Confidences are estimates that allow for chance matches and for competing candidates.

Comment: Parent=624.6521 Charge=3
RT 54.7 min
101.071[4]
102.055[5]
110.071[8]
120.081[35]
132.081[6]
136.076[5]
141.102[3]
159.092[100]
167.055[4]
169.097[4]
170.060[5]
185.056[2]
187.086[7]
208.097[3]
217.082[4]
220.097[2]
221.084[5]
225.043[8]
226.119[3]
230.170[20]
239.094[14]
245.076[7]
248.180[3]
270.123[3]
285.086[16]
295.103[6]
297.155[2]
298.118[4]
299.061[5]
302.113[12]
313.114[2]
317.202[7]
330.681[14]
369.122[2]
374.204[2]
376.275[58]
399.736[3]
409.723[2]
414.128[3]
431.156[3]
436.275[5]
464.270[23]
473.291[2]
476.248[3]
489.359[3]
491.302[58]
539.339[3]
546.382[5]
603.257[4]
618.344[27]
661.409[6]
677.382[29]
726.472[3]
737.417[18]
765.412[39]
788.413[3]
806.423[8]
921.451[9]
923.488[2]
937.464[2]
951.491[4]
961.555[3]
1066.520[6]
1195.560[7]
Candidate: [TMT6plex]-SFPGFWDEWDK[TMT6plex]
Chance of being right: 99%
Not ruled out: none
Mods: a TMT 6/10/11-plex tag on the N-terminus and a TMT 6/10/11-plex tag on K11
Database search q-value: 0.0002
Protein match: 3-phosphoshikimate 1-carboxyvinyltransferase (aroA, A0ABX6NGV2)
Location: 438-448
Protein's organism: Oceanidesulfovibrio marinus
Stretches of unproven order: P3-G4
Matched peaks:
159.092  imm. W
491.302  y2+
376.275  y1+
765.412  b5+
120.081  imm. F
677.382  y3+
618.344  b4+
464.270  b2+
230.170  tag ion
737.417  a5+
330.681  y3-NH3++
302.113  internal-WD
921.451  y5+
806.423  y4+
245.076  internal-DE
317.202  b1+
1195.560  b8+
1066.520  b7+
436.275  a2+
102.055  imm. E
951.491  b6+
217.082  internal-DE-CO
603.257  internal-PGFWD
788.413  y4-H2O+
431.156  internal-WDE
473.291  y2-H2O+

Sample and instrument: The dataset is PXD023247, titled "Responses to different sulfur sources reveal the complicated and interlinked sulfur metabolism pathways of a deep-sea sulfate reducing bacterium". Species sampled: Oceanidesulfovibrio marinus. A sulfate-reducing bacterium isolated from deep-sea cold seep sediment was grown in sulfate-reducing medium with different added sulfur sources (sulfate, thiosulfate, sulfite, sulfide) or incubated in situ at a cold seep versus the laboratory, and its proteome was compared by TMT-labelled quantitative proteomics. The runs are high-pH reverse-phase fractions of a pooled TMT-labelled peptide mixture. Sample conditions: run type: fraction series; strain: CS1; material: cells. Protein digestion was performed with trypsin. The instrument was Q Exactive Plus, and the fragmentation method was HCD.